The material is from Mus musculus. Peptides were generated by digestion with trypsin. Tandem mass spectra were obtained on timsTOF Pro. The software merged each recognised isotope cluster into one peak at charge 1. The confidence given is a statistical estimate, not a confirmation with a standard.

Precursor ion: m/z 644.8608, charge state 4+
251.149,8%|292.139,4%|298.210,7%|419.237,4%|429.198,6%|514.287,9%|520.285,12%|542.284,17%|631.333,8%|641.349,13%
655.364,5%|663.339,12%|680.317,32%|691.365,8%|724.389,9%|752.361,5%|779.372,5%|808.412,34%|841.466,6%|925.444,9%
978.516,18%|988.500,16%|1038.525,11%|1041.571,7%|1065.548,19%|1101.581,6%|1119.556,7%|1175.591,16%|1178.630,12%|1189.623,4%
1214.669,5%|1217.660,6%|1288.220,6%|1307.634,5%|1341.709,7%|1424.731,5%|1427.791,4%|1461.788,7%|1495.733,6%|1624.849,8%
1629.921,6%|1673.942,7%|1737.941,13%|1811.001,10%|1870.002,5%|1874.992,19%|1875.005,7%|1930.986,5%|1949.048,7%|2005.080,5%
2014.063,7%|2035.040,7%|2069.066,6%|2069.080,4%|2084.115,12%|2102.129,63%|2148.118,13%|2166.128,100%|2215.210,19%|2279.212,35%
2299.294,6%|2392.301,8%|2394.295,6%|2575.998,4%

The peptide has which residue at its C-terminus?
The residue is arginine (R).

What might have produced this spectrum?
ALLLPGHHLVTVM[+15.9949]LSGIKC[+57.0215]PTFR
Match probability: 99%

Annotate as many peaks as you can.
520.285 [y(4)] | 680.317 [y(5)] | 808.412 [y(6)] | 978.516 [y(8)] | 1065.548 [y(9)] | 1178.630 [y(10)] | 663.339 [y(11)²⁺] | 1424.731 [y(12)] | 1624.849 [y(14)] | 542.284 [y(14)³⁺] | 1737.941 [y(15)] | 1874.992 [y(16)] | 2069.080 [y(18)] | 2166.128 [y(19)] | 2279.212 [y(20)] | 2392.301 [y(21)] | 298.210 [b(3)] | 631.333 [y(11)-CH4SO²⁺] | 1461.788 [y(13)-CH4SO] | 1673.942 [y(15)-CH4SO] | 1811.001 [y(16)-CH4SO] | 2005.080 [y(18)-CH4SO] | 2102.129 [y(19)-CH4SO] | 2148.118 [y(19)-H2O] | 2215.210 [y(20)-CH4SO] | 251.149 [internal HL] | 292.139 [internal PGH] | 429.198 [internal PGHH] | 641.349 [internal PGHHLV]

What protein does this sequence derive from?
Staphylococcal nuclease domain-containing protein 1 (Snd1, Q78PY7), residues 210 to 232.